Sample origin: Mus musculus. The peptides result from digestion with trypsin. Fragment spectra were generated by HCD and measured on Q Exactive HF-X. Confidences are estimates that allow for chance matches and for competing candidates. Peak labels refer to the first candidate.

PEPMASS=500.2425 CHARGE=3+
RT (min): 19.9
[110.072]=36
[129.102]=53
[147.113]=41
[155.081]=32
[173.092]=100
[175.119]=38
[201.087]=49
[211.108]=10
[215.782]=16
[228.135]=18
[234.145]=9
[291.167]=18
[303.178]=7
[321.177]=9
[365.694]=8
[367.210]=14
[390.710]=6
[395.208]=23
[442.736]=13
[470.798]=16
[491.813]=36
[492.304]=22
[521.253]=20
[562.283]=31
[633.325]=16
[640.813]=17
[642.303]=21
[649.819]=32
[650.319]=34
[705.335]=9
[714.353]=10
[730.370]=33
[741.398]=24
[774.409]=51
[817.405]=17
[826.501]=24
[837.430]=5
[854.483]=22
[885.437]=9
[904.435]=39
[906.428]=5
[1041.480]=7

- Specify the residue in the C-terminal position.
  Lysine [K].

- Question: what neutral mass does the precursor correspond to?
  1497.706 Da. Working: subtract the proton mass 1.00728 from the m/z, then multiply by 3.

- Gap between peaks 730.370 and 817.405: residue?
  The match is serine (S): gap 87.035, residue mass 87.032.

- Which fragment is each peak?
  147.113 [y1], 234.145 [y2], 321.177 [y3], 562.283 [y6], 633.325 [y7], 730.370 [y8], 365.694 [y8^2], 817.405 [y9], 904.435 [y10], 521.253 [y11^2], 649.819 [y14^2], 201.087 [b2], 129.102 [y1-18], 640.813 [y14-18^2], 705.335 [y15-18^2], 173.092 [a2], 155.081 [internal-GP], 110.072 [immonium H], 650.319 [y14^2 13C]

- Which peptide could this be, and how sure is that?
  AEGSLHSSPAGPSSSK (very strong, 99%)

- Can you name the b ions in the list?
  b2.

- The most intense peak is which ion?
  Assignment for m/z 173.092: a2, i.e. the first 2 residues (AE), charge 1+, minus CO.